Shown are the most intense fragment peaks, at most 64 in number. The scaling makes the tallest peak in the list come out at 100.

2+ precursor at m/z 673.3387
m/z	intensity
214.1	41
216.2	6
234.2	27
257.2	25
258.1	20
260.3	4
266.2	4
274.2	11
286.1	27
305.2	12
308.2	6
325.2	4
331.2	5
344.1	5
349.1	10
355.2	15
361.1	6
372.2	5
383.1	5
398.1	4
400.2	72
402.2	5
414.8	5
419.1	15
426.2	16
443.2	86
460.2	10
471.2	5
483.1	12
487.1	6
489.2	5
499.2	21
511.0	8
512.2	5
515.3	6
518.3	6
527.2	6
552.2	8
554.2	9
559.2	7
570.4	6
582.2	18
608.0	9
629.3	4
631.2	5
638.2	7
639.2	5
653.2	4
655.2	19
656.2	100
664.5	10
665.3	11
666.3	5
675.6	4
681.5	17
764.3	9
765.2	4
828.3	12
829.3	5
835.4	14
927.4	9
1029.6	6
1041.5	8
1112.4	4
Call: MGQGHAVFVNASK
Confidence: secure, 99%
Mods: none
Monoisotopic mass: 1344.6609 Da
Precursor mass error: +1.5 ppm
Backbone bonds with an ion: 9 of 12
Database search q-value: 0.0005
Organism: Bacillus subtilis
Neutral mass: 1344.663 Da
Explained peaks:
ion	m/z
y2	234.2
y3	305.2
y4-17	402.2
y4	419.1
a5	483.1
b5	511.0
y10^2	515.3
y5	518.3
a6	554.2
b6	582.2
y12^2	608.0
prec-18^2	664.5
y6	665.3
y6 iso1	666.3
y7	764.3
y7 iso1	765.2
b8	828.3
b8 iso1	829.3
y8	835.4
b9	927.4
y10	1029.6
b10	1041.5
b11	1112.4

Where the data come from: Species sampled: Bacillus subtilis subsp. subtilis NCIB 3610 = ATCC 6051 = DSM 10. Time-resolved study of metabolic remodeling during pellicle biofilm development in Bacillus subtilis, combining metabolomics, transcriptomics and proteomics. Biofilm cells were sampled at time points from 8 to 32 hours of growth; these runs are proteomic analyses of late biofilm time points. Conditions of this sample: strain: NCIB 3610; material: pellicle biofilm cells; time: 32 h. Proteolysis: trypsin. Dissociation method: HCD. Fragments were measured at unit resolution, so match them within 0.5 m/z.